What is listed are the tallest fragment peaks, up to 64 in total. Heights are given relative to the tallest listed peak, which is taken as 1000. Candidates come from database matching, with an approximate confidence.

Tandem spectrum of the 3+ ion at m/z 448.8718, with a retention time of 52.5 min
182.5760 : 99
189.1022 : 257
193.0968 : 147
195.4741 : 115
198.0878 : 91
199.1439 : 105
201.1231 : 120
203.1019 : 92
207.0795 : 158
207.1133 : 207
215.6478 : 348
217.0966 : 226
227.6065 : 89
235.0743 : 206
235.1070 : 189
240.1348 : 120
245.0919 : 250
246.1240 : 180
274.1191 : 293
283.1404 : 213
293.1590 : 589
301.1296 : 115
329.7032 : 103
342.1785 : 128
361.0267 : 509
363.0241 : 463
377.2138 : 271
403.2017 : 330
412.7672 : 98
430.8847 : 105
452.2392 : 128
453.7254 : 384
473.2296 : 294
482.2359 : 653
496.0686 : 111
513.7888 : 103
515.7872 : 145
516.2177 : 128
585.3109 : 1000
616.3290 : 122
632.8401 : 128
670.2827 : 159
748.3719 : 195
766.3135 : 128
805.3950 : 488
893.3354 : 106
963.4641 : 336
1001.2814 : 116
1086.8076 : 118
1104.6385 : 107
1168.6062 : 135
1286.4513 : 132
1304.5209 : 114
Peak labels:
| m/z | ion |
|---|---|
| 377.2138 | y3 +TTR |
| 585.3109 | y5 +HA |
| 293.1590 | y5^2+ |
| 748.3719 | y6 +Y |
| 805.3950 | y7 +G |
| 403.2017 | y7^2+ |
| 453.7254 | y8^2+ +T |
| 963.4641 | y9 +G |
| 482.2359 | y9^2+ |
| 235.0743 | b2 +M(ox)S |
| 473.2296 | y9-18^2+ |
| 207.0795 | a2 |
| 203.1019 | internal TT |
| 207.1133 | internal SF-28 |
| 217.0966 | internal SF-18 |
| 235.1070 | internal SF |
| 301.1296 | internal YH |
Proposed peptides:
1. M(ox)SFGTGYHATTR (confident)
Mods: oxidation on M1 | Calculated monoisotopic mass: 1343.5928 Da | Mass error: +0.5 ppm | Intensity explained: 50% | Bond coverage: 7 of 11 | Protein match: Ribosomal protein L11 methyltransferase (prmA, Q8KG70) | Position in protein: 125-136

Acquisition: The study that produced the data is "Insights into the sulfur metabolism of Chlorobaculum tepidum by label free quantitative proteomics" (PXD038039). Taxon: Chlorobaculum tepidum TLS. Sample conditions: material: whole cell lysate; time: 40 hours post incubation. Peptides were produced with trypsin as the protease. For these spectra the fragmentation method was HCD.